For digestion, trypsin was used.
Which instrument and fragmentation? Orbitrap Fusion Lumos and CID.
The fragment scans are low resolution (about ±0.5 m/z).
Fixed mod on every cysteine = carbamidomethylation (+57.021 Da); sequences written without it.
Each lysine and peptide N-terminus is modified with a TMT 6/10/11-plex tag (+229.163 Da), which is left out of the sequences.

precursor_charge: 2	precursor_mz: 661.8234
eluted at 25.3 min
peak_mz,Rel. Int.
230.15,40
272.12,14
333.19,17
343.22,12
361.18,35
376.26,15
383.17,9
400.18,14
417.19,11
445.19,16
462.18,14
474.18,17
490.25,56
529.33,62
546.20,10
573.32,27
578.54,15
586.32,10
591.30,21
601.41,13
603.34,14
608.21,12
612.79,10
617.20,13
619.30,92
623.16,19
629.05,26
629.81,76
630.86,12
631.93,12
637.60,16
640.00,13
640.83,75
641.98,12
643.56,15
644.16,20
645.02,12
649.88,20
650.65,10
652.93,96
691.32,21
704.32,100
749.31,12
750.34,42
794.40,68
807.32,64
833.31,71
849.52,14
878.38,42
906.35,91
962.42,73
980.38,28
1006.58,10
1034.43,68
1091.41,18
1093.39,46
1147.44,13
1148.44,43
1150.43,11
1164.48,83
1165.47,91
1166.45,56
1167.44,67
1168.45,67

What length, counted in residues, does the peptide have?
Number of residues: 10.

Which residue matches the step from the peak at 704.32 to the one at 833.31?
A difference of 128.99 is observed; it matches glutamate (E), residue mass 129.04.

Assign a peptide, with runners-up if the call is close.
MEEMGVQGGR
Confidence: very strong, 99%

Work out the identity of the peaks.
y3-NH3	272.12
a1	333.19
b1	361.18
y4-NH3	400.18
y4	417.19
a2	462.18
b2	490.25
y6	573.32
a3	591.30
b3	619.30
precursor-H2O²⁺	652.93
y7	704.32
b4	750.34
b5	807.32
y8	833.31
b6	906.35
y9	962.42
b7	1034.43
b8	1091.41
b9	1148.44

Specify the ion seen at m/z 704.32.
At m/z 704.32: y7, corresponding to the last 7 residues (MGVQGGR), charge 1+.

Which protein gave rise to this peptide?
Protein CASC3 (CASC3, O15234), residues 509 to 518.